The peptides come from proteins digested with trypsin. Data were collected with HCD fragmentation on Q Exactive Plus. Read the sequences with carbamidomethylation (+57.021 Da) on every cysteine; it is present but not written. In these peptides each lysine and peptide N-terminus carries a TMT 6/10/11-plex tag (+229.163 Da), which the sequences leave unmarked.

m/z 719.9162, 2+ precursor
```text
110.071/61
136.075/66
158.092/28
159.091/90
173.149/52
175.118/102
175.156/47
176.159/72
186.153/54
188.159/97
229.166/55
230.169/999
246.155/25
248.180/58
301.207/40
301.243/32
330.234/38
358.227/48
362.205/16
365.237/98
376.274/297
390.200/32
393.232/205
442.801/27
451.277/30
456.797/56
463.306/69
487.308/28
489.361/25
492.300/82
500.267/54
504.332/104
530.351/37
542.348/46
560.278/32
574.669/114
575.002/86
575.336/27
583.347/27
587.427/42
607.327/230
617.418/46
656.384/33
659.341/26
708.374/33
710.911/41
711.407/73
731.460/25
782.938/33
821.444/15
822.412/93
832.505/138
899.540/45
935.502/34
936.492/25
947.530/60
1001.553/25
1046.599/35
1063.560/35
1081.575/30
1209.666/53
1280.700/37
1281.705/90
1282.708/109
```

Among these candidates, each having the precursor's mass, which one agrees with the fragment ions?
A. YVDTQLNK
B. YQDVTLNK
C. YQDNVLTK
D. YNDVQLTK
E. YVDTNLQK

Answer: E

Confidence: almost certain
Fragment assignments:
mz,ion
376.274,y1+
504.332,y2+
617.418,y3+
731.460,y4+
832.505,y5+
947.530,y6+
1046.599,y7+
393.232,b1+
492.300,b2+
607.327,b3+
708.374,b4+
822.412,b5+
935.502,b6+
1063.560,b7+
487.308,y2-NH3+
365.237,a1+
710.911,p-H2O++
711.407,p-NH3++
136.075,Y immonium
230.169,tag ion